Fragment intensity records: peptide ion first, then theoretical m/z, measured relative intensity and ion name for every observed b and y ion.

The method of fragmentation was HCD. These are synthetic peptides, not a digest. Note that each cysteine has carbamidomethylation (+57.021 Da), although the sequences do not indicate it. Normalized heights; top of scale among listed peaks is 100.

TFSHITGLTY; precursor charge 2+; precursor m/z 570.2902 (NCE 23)
182.081	79	y1+
249.123	6	b2+
283.129	91	y2+
396.213	2	y3+
429.229	7	b8++
453.234	2	y4+
473.214	3	b4+
479.753	29	b9++
554.282	2	y5+
586.298	12	b5+
687.346	10	b6+
744.367	14	b7+
857.452	100	b8+
891.457	11	y8+
958.499	65	b9+

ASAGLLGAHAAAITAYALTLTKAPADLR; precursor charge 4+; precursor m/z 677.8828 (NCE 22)
159.076	20	b2+
286.164	2	y5++
287.135	3	b4+
288.203	11	y2+
400.219	11	b5+
403.230	2	y3+
460.751	4	b11++
496.270	9	b12++
513.303	7	b6+
535.638	2	y15+++
552.812	6	b13++
571.320	5	y5+
603.336	9	b14++
635.380	9	y12++
638.854	5	b15++
690.057	3	y20+++
713.404	5	b23+++
713.736	4	y21+++
716.912	22	y13++
732.743	37	y22+++
752.430	18	y14++
770.452	61	y7+
802.954	30	y15++
808.132	17	y24+++
827.139	70	y25+++
850.818	100	y26+++
859.496	6	y16++
879.829	19	y27+++
895.015	12	y17++
930.533	4	y18++
991.532	10	b12+
1034.581	2	y20++
1069.602	3	b23++
1070.100	2	y21++
1104.616	4	b13+

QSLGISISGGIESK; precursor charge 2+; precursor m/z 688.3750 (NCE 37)
147.113	28	y1+
216.098	37	b2+
234.145	55	y2+
329.182	24	b3+
363.187	35	y3+
386.203	15	b4+
476.271	16	y4+
533.293	7	y5+
590.314	45	y6+
677.346	100	y7+
790.430	31	y8+
877.463	91	y9+
990.547	18	y10+
1047.568	36	y11+
1160.652	9	y12+

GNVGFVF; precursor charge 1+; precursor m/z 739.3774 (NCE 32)
166.086	11	y1+
172.072	100	b2+
265.155	56	y2+
271.140	63	b3+
328.162	62	b4+
475.230	87	b5+
568.313	3	y5+
574.298	30	b6+

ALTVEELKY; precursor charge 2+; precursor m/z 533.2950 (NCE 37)
182.081	30	y1+
185.128	75	b2+
286.176	22	b3+
310.176	100	y2+
423.260	31	y3+
552.303	13	y4+
681.345	37	y5+
780.414	14	y6+
881.461	23	y7+
994.546	1	y8+